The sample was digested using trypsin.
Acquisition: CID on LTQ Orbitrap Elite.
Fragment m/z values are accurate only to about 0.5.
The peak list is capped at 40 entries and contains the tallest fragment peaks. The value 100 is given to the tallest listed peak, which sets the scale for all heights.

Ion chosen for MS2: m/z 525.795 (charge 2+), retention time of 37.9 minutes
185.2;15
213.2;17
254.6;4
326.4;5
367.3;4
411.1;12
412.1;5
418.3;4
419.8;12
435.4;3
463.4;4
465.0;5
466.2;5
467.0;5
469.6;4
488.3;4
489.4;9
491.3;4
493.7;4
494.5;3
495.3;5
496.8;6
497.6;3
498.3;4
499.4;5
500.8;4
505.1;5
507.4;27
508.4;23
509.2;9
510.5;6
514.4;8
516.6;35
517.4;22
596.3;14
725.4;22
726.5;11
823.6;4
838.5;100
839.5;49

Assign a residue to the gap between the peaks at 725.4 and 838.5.
Subtraction gives 113.1, which matches the residue mass of leucine or isoleucine (L/I) (113.1).

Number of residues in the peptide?
Length: 9 residues.

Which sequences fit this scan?
IVIETQYGK (confident)

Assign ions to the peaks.
- 367.3: y3+ +YGK
- 495.3: y4+ +Q
- 596.3: y5+ +T
- 725.4: y6+ +E
- 838.5: y7+ +I
- 419.8: y7++
- 213.2: b2+ +IV
- 326.4: b3+ +I
- 185.2: a2+
- 516.6: precursor-H2O++
- 726.5: y6+ isotope
- 839.5: y7+ isotope

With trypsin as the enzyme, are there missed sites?
No.

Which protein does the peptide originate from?
Trigger factor (tig, Q180E9), residues 52 to 60.

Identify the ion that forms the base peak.
You are looking at y7+ at m/z 838.5, which corresponds to the last 7 residues (IETQYGK), charge 1+.